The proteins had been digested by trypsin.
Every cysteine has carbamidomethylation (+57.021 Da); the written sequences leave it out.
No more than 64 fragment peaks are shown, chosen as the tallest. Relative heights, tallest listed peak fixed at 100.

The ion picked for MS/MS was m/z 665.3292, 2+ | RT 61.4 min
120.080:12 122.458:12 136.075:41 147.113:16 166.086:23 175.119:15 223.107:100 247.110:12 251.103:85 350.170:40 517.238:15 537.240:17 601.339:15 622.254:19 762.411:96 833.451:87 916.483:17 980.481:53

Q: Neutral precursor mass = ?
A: The neutral mass is 1328.644 Da, from (m/z − 1.00728) × 2.

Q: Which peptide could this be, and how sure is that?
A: SYVM[Oxidation]APYQQVK - confident, 99%

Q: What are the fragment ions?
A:
136.08 → Y immonium
147.11 → y1
223.11 → a2
247.11 → VM[Oxidation] internal
251.10 → b2
350.17 → b3
517.24 → PYQQ internal
762.41 → y6
833.45 → y7
916.48 → y8-CH4SO
980.48 → y8

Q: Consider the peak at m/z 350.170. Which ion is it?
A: The ion at m/z 350.170 is b3, corresponding to the first 3 residues (SYV), charge 1+.

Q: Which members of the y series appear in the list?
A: y1, y6, y7 and y8.

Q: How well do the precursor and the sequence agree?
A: The mass error is +0.3 ppm, as the calculated m/z is 665.3290.